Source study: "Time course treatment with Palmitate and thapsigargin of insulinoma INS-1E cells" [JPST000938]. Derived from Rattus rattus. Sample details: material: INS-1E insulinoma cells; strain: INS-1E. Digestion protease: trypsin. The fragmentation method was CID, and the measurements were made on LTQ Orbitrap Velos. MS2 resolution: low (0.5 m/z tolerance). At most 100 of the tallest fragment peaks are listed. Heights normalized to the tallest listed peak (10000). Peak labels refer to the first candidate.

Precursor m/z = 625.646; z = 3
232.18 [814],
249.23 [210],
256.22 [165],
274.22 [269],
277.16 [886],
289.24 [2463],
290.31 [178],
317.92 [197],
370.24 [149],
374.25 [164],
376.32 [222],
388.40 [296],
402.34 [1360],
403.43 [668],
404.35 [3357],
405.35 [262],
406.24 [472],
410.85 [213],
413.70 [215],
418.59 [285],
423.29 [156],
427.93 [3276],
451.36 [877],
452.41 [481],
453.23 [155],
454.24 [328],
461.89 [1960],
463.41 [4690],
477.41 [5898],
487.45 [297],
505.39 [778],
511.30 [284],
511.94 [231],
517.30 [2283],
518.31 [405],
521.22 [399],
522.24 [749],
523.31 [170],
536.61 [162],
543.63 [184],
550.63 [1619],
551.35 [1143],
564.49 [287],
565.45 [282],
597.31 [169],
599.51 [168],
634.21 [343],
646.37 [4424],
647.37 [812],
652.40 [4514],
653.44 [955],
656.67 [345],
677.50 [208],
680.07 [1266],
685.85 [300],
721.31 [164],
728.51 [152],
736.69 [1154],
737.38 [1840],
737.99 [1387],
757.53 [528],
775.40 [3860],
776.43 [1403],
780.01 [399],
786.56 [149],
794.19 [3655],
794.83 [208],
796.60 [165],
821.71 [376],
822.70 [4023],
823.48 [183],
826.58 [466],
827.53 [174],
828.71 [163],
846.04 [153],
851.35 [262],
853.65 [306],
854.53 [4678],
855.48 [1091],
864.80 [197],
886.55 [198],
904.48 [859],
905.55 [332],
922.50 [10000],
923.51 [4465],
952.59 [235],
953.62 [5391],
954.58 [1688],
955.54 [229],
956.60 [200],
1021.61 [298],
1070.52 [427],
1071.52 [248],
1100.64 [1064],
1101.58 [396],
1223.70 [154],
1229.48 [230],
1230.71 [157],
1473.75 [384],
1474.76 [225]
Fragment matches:
mz,ion
232.18,y2 +GR
289.24,y3 +G
402.34,y4 +I
517.30,y5 +D
646.37,y6 +E
775.40,y7 +E
388.40,y7²⁺
922.50,y8 +F
461.89,y8²⁺
1021.61,y9 +V
511.30,y9²⁺
685.85,y11²⁺ +M[Oxidation]W[Oxidation]
736.69,y12²⁺ +T
404.35,b1 +[iTRAQ8plex]-V
505.39,b2 +T
652.40,b3 +M[Oxidation]
854.53,b4 +W[Oxidation]
427.93,b4²⁺
953.62,b5 +V
1100.64,b6 +F
550.63,b6²⁺
680.07,b8²⁺ +EE
1473.75,b9 +D
737.38,b9²⁺
794.19,b10²⁺ +I
822.70,b11²⁺ +G
904.48,y8-H2O
487.45,b2-H2O
376.32,a1
477.41,a2
405.35,b1 isotope
518.31,y5 isotope
647.37,y6 isotope
653.44,b3 isotope
776.43,y7 isotope
855.48,b4 isotope
905.55,y8-H2O isotope
923.51,y8 isotope
954.58,b5 isotope
1101.58,b6 isotope
1474.76,b9 isotope
Best match: [iTRAQ8plex]-VTM[Oxidation]W[Oxidation]VFEEDIGGR
Estimated confidence: probable, 90%
Mods: an iTRAQ 8-plex tag on the N-terminus, oxidation on M3 and oxidation on W4
Elemental formula: C76[13C]7H127N20[15N]O26S
Calculated mass: 1873.9187 Da
Share of listed intensity explained: 79%
Backbone bonds with an ion: 11 of 12
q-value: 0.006
From protein: Glycerol-3-phosphate dehydrogenase [NAD(+)], cytoplasmic (Gpd1, O35077)
Location: 36-48
Neutral mass: 1873.916 Da
Order taken from the database: G12-R13